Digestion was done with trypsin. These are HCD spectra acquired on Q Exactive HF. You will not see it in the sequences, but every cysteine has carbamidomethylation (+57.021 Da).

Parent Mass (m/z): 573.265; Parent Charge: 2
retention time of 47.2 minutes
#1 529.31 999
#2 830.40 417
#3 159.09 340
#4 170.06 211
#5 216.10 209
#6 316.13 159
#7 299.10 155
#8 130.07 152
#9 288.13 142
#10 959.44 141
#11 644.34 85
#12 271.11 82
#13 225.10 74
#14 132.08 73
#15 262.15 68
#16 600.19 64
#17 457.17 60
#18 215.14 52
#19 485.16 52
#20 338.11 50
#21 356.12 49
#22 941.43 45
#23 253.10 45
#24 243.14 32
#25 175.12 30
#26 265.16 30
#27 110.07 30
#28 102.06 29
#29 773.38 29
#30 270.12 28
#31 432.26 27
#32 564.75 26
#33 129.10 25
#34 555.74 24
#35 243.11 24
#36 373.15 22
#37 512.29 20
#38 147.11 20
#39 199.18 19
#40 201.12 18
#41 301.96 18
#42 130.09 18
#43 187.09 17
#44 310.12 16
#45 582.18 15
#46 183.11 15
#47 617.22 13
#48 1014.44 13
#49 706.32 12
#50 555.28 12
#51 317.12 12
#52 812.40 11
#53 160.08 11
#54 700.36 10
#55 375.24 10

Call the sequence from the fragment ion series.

The uncharged mass of the precursor at m/z 573.265 (2+) is 1144.515 Da.

For the y series, read from the C-terminus and start from water plus a proton (19.018):
y1 175.12: +156.10 = R
y2 262.15: +87.03 = S
y3 375.24: +113.09 = L/I
y4 432.26: +57.02 = G
y5 529.31: +97.05 = P
y6 644.34: +115.03 = D
y7 773.38: +129.04 = E
y8 830.40: +57.02 = G
y9 959.44: +129.04 = E
How far from the last y ion to MH+? 186.08 = W

b ions read from the N-terminal end; the starting point is a proton (1.007):
b2 316.13: +315.12 = tentatively E + W, order unknown
b3 373.15: +57.02 = G
b5 617.22: +244.07 = tentatively D + E, or M(+15.99) + P, order unknown

Calculated mass 1144.515 Da; matched peptide WEGEDPGISR. The masses do not tell L from I, so that choice is not read from the ladders.

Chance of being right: 0.99
Peaks accounted for: 102.06 [immonium E] | 159.09 [immonium W] | 175.12 [y1] | 183.11 [internal IS-18] | 201.12 [internal IS] | 262.15 [y2] | 265.16 [y5^2] | 288.13 [a2] | 316.13 [b2] | 373.15 [b3] | 375.24 [y3] | 432.26 [y4] | 512.29 [y5-17] | 529.31 [y5] | 564.75 [prec-17^2] | 617.22 [b5] | 644.34 [y6] | 773.38 [y7] | 830.40 [y8] | 941.43 [y9-18] | 959.44 [y9]